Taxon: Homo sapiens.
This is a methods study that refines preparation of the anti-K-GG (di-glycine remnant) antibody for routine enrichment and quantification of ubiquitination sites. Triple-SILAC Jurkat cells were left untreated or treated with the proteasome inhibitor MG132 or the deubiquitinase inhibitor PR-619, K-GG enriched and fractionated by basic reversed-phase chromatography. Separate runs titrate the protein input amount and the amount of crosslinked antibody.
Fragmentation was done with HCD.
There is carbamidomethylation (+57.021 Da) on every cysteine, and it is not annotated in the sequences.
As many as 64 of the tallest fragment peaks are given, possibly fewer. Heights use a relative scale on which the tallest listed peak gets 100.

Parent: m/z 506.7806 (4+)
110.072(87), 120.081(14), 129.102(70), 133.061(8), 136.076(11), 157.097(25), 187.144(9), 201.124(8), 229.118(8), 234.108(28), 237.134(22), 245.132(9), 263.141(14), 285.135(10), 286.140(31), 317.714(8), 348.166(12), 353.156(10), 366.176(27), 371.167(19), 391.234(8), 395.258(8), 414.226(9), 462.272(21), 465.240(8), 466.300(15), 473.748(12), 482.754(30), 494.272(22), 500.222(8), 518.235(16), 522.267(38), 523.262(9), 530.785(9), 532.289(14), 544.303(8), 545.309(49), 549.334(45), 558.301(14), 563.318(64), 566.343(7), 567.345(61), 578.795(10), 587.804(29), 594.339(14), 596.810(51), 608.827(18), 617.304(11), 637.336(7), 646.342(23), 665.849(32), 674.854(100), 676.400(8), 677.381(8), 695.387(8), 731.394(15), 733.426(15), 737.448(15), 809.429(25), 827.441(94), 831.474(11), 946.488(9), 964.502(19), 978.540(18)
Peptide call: KYVATLGVEVHPLVFHTN
Assignment confidence: firm
Modifications: none; Theoretical neutral mass: 2023.0891 Da; Intensity explained: 76%; From protein: GTP-binding nuclear protein Ran (RAN, P62826); Residues: 38-55
What each peak is:
674.854,y_12^2+
827.441,y_7
110.072,H immonium
129.102,internal-GV-CO
563.318,b_5
596.810,y_10^2+
545.309,b_5-H2O
665.849,y_12-H2O^2+
286.140,internal-GVE
482.754,y_8^2+
587.804,y_10-H2O^2+
234.108,y_2
366.176,internal-EVH
157.097,internal-GV
809.429,y_7-H2O
646.342,y_11^2+
237.134,internal-VH
462.272,b_4
371.167,y_3
964.502,y_8
518.235,y_4
731.394,y_13^2+
733.426,b_7
120.081,F immonium
594.339,internal-PLVFH
532.289,y_9^2+
263.141,internal-YV
348.166,internal-EVH-H2O
473.748,y_8-H2O^2+
136.076,Y immonium
617.304,y_5
353.156,y_3-H2O
285.135,internal-FH
946.488,y_8-H2O
414.226,y_7^2+
676.400,b_6
500.222,y_4-H2O
695.387,internal-PLVFHT
391.234,b_3
229.118,internal-VE
133.061,y_1
201.124,internal-VE-CO
637.336,y_11-H2O^2+